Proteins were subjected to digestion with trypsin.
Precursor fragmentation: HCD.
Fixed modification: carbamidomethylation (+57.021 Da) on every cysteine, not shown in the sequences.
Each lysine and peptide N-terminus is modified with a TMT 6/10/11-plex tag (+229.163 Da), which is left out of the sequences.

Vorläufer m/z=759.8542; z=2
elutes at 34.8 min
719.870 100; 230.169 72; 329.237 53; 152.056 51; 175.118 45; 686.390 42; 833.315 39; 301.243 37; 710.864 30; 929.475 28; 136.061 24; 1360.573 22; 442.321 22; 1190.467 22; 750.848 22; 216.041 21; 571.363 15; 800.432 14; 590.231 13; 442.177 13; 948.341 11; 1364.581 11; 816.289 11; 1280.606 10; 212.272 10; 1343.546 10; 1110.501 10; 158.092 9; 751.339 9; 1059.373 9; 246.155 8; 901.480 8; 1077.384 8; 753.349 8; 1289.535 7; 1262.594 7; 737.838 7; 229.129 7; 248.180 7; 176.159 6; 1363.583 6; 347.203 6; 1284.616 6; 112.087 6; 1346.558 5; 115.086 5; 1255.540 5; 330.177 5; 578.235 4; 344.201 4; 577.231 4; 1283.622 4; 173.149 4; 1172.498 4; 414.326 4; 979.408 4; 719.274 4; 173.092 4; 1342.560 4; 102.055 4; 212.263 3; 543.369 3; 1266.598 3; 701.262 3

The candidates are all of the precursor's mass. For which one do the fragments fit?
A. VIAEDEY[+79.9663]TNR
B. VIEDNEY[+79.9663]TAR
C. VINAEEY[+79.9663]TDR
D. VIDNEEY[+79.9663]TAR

Answer: B (VIEDNEY[+79.9663]TAR).

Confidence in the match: 99%
Explained peaks:
| m/z | ion |
|---|---|
| 175.12 | y1 +R |
| 246.16 | y2 +A |
| 347.20 | y3 +T |
| 590.23 | y4 +Y[+79.9663] |
| 719.27 | y5 +E |
| 833.32 | y6 +N |
| 948.34 | y7 +D |
| 1077.38 | y8 +E |
| 1190.47 | y9 +I |
| 329.24 | b1 +V |
| 442.32 | b2 +I |
| 571.36 | b3 +E |
| 686.39 | b4 +D |
| 800.43 | b5 +N |
| 929.48 | b6 +E |
| 1172.50 | b7 +Y[+79.9663] |
| 158.09 | y1-NH3 |
| 229.13 | y2-NH3 |
| 330.18 | y3-NH3 |
| 701.26 | y5-H2O |
| 816.29 | y6-NH3 |
| 1059.37 | y8-H2O |
| 1255.54 | b8-H2O |
| 301.24 | a1 |
| 414.33 | a2 |
| 543.37 | a3 |
| 901.48 | a6 |
| 710.86 | precursor-H3PO4++ |
| 750.85 | precursor-H2O++ |
| 751.34 | precursor-NH3++ |
| 173.09 | internal-TA |
| 102.06 | imm. E |
| 112.09 | imm. R-NH3 |
| 216.04 | imm. Y(ph) |
| 230.17 | intact tag |